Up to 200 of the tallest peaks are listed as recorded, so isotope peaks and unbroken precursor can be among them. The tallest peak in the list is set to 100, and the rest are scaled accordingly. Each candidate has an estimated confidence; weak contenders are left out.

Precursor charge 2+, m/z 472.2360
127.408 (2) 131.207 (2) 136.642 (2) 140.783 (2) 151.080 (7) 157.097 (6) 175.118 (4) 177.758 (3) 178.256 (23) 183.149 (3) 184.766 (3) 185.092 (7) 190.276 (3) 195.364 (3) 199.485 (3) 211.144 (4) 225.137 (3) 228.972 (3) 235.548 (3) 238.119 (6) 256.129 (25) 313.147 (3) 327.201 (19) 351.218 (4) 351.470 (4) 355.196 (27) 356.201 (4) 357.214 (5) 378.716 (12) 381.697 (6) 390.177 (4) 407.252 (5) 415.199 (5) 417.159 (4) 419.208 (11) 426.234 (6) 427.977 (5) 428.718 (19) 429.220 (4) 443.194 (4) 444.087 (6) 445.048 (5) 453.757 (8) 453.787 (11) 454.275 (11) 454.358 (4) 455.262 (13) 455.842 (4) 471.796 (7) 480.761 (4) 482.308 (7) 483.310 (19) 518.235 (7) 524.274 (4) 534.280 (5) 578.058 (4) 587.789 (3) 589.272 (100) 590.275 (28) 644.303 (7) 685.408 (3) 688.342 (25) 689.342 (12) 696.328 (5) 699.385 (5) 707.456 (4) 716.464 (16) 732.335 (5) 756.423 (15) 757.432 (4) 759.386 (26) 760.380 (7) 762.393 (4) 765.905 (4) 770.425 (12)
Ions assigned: y3 +AHY = 390.177 | y4 +Q = 518.235 | y5 +A = 589.272 | y6 +V = 688.342 | y8++ +PA = 428.718 | b2 +SP = 185.092 | b3 +A = 256.129 | b4 +V = 355.196 | b5 +A = 426.234 | b8 +QAH = 762.393 | b8++ = 381.697 | b3-H2O = 238.119 | a2 = 157.097 | a4 = 327.201 | b4 isotope = 356.201 | y8++ isotope = 429.220 | y5 isotope = 590.275 | y6 isotope = 689.342
Peptide call: SPAVAQAHY
Confidence in the match: secure, 99%
Modifications: none | Formula: C42H62N12O13 | Precursor mass error: +1.6 ppm | Cleavages seen: 7 of 8 | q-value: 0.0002 | Protein: Zinc finger matrin-type protein 3 (ZMAT3, Q9HA38) | Location: 158-166 | Neutral mass: 942.457 Da | Residues whose order the peaks leave open: A7-H8

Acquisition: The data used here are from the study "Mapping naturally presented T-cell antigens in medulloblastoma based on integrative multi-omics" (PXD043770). The sample material stems from Homo sapiens. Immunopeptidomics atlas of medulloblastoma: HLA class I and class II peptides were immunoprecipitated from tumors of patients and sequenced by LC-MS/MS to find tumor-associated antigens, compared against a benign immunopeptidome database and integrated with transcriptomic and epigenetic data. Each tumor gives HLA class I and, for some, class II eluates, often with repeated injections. Enzyme: none (no digestion step). These are CID spectra acquired on Orbitrap Fusion Lumos.